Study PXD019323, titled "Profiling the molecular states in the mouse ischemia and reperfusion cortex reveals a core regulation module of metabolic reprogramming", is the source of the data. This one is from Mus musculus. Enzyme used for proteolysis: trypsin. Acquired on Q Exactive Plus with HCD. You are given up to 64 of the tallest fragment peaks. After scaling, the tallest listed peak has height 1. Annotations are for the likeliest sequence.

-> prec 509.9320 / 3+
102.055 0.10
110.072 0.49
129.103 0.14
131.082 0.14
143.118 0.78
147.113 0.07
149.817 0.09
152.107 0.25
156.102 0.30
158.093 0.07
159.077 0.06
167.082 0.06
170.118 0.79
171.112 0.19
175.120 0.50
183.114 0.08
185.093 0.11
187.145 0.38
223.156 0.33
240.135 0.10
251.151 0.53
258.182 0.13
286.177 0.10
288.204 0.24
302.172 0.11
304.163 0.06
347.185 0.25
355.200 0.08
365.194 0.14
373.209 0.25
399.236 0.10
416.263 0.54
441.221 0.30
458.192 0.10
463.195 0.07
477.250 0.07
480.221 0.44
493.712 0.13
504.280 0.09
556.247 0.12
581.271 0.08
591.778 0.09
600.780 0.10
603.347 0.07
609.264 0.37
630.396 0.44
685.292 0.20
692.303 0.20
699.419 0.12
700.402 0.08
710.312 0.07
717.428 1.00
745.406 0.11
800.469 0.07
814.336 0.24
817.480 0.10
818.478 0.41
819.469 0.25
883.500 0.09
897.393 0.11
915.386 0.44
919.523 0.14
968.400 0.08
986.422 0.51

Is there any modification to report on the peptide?
Yes, the peptide has hydroxyisobutyrylation on K9.

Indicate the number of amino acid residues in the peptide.
Length: 12 residues.

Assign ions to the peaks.
175.120 -> y1, 288.204 -> y2, 416.263 -> y3, 630.396 -> y4, 717.428 -> y5, 818.478 -> y6, 919.523 -> y7, 251.151 -> b2, 365.194 -> b3, 480.221 -> b4, 609.264 -> b5, 710.312 -> b6, 158.093 -> y1-NH3, 399.236 -> y3-NH3, 699.419 -> y5-H2O, 700.402 -> y5-NH3, 800.469 -> y6-H2O, 347.185 -> b3-H2O, 463.195 -> b4-NH3, 692.303 -> b6-H2O, 223.156 -> a2, 581.271 -> a5, 302.172 -> internal-SK[hydroxyisobutyryl], 102.055 -> imm E, 110.072 -> imm H

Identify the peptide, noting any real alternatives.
{"HLNDETTSK[hydroxyisobutyryl]QIR": "90%"}